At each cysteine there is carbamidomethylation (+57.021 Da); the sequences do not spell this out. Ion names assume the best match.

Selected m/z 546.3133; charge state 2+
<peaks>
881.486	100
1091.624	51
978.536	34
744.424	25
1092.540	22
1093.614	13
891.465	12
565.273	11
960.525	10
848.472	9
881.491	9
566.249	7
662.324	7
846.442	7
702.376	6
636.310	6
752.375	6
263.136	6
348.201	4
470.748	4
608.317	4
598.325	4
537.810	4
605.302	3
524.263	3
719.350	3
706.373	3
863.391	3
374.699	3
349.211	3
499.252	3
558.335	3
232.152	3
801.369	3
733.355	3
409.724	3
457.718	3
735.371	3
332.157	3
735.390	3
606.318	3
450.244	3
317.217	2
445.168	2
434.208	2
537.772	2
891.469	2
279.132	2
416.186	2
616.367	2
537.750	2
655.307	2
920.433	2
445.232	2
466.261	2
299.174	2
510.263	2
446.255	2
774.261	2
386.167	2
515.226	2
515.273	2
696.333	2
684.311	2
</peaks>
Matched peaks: 317.217: y3 +AVK, 616.367: y6 +AID, 744.424: y8 +GA, 881.486: y9 +H, 978.536: y10 +P, 348.201: b3 +LPH, 846.442: b9, 960.525: y10-H2O, 1091.624: precursor
Best candidate: LPHGAAIDAVK [98%]
Formula: C49H82N14O14
Precursor mass error: -1.3 ppm
Bonds covered: 6 of 10
Protein match: N-methylhydantoinase HyuB (CCNA_02454, A0A0H3C9T9)
Location: 53-63
Precursor neutral mass: 1090.612 Da
Specificity: one end was not made by the enzyme

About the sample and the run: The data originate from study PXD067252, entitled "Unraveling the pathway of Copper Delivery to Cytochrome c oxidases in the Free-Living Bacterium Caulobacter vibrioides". Sample source (organism): Caulobacter vibrioides NA1000. Experimental condition: strain: NA1000; material: whole cells. Digestion of the proteins employed trypsin. Analysis was carried out on timsTOF Pro.